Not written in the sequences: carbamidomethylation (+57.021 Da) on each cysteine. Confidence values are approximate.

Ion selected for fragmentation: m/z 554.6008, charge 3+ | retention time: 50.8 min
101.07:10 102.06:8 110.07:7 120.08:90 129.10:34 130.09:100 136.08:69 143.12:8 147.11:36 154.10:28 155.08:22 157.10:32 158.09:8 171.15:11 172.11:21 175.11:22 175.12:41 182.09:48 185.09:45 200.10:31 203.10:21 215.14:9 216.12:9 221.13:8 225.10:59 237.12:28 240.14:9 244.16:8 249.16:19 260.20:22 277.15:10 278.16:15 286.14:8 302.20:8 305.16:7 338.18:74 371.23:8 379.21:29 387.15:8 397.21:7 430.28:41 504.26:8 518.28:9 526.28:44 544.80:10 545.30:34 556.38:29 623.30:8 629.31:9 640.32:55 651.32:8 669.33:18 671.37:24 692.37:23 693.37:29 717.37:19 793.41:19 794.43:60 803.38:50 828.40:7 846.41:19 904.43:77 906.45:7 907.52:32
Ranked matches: {"SHLPSFM[Oxidation]EAQEELK": "99%"}
Modifications: oxidation on M7
Formula: C72H112N18O25S
Error: +2.3 ppm
Source protein: Redoxin domain-containing protein (PTTT1_LOCUS50201, A0A8J9X9T1)
Protein positions: 97-110
Observed mass: 1660.781 Da
Order not fixed by the main ion series: S1-H2, P4-F6, E8-Q10
Peaks accounted for: 130.09 [y1-NH3], 120.08 [Imm-F], 338.18 [b3], 225.10 [b2], 147.11 [y1], 129.10 [y1-H2O], 260.20 [y2], 846.41 [y7], 669.33 [b6], 101.07 [Imm-Q], 518.28 [y4], 629.31 [y5-NH3], 651.32 [b6-H2O], 387.15 [QEE internal], 504.26 [b5-H2O], 102.06 [Imm-E], 371.23 [y3-H2O], 110.07 [Imm-H]
Further peaks fit a co-eluting peptide: TTTYNFGFR, charge 2, m/z 553.77; its peaks: 203.10 [b2], 379.21 [y3], 526.28 [y4], 640.32 [y5], 904.43 [y7]

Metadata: Organism of origin: Phaeodactylum tricornutum. The study provides a reference proteome of the model diatom Phaeodactylum tricornutum under nitrogen shortage. Cells were grown for 7 days in triplicate flasks in nitrogen-rich (10N10P) or nitrate-free (00N10P) artificial seawater medium, and proteomes were compared by label-free quantitative proteomics. Conditions of this sample: strain: Pt1 CCMP2561; material: cells; time: 7 days. The protease used was trypsin. The instrument in this experiment was Q Exactive HF; ions were fragmented by HCD.